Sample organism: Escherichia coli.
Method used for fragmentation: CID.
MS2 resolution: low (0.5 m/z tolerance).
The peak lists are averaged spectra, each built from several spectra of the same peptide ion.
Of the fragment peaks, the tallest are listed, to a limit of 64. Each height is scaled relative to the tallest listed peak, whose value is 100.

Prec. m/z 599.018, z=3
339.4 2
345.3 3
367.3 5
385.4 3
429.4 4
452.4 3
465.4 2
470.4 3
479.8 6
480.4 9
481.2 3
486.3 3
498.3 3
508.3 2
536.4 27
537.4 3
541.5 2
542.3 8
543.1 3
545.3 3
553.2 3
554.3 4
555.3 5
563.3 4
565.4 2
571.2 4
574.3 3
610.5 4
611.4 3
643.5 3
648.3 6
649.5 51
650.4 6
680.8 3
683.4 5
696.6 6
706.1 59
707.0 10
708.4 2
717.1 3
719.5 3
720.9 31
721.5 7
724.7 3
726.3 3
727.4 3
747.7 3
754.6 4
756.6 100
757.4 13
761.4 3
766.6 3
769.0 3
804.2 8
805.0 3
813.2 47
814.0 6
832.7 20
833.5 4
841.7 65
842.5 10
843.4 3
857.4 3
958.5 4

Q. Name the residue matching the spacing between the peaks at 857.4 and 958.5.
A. Difference 101.1, in line with threonine (T) (residue mass 101.0).

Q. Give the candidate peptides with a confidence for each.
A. LGLTILLITHEMDVVK - high

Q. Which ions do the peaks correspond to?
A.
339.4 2 unassigned
345.3 3 y(3)
367.3 5 unassigned
385.4 3 unassigned
429.4 4 unassigned
452.4 3 unassigned
465.4 2 unassigned
470.4 3 unassigned
479.8 6 unassigned
480.4 9 unassigned
481.2 3 unassigned
486.3 3 unassigned
498.3 3 b(5)
508.3 2 unassigned
536.4 27 y(9)++
537.4 3 unassigned
541.5 2 unassigned
542.3 8 y(14)+++
543.1 3 unassigned
545.3 3 unassigned
553.2 3 unassigned
554.3 4 unassigned
555.3 5 unassigned
563.3 4 unassigned
565.4 2 unassigned
571.2 4 unassigned
574.3 3 unassigned
610.5 4 unassigned
611.4 3 unassigned
643.5 3 unassigned
648.3 6 unassigned
649.5 51 y(11)++
650.4 6 unassigned
680.8 3 unassigned
683.4 5 unassigned
696.6 6 unassigned
706.1 59 y(12)++
707.0 10 unassigned
708.4 2 unassigned
717.1 3 unassigned
719.5 3 unassigned
720.9 31 unassigned
721.5 7 unassigned
724.7 3 unassigned
726.3 3 unassigned
727.4 3 unassigned
747.7 3 unassigned
754.6 4 unassigned
756.6 100 y(13)++
757.4 13 unassigned
761.4 3 unassigned
766.6 3 unassigned
769.0 3 unassigned
804.2 8 y(14)-H2O++
805.0 3 unassigned
813.2 47 y(14)++
814.0 6 unassigned
832.7 20 y(15)-H2O++
833.5 4 unassigned
841.7 65 y(15)++
842.5 10 unassigned
843.4 3 unassigned
857.4 3 y(7)
958.5 4 y(8)

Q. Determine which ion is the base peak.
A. The peak at m/z 756.6 is the ion y(13)++, which here means the last 13 residues (TILLITHEMDVVK), charge 2+.